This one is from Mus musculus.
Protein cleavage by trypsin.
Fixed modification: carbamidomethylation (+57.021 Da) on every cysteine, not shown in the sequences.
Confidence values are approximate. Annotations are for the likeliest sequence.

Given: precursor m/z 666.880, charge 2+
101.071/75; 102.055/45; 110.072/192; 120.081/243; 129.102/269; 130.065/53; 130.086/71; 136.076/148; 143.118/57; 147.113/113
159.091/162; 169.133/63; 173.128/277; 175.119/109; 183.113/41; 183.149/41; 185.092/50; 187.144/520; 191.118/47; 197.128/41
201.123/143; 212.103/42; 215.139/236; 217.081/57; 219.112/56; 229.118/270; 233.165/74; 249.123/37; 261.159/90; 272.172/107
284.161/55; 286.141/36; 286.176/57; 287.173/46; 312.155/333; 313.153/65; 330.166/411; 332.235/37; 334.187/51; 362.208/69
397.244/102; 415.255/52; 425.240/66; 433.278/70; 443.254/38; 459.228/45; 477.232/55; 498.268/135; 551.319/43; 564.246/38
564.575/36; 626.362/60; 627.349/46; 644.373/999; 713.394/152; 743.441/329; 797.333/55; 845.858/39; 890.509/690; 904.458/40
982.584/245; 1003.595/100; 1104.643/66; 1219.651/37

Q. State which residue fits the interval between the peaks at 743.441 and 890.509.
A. The difference is 147.068, which corresponds to phenylalanine (F), residue mass 147.068.

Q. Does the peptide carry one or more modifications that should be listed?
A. None.

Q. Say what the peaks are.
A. 101.071 (immonium Q), 102.055 (immonium E), 120.081 (immonium F), 175.119 (y1), 217.081 (b2), 312.155 (b3-H2O), 330.166 (b3), 415.255 (a4), 425.240 (b4-H2O), 443.254 (b4), 743.441 (y5), 890.509 (y6), 1003.595 (y7)

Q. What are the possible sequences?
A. SELLFRQRQR
Chance of being right: 95%

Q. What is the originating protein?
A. Acetylcholine receptor subunit gamma (Chrng, P04760), residues 397 to 406.

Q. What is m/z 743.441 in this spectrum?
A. The signal at m/z 743.441 is annotated y5: the last 5 residues (RQRQR), charge 1+.

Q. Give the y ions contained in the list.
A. y1, y5, y6 and y7.

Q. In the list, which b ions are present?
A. b2, b3 and b4.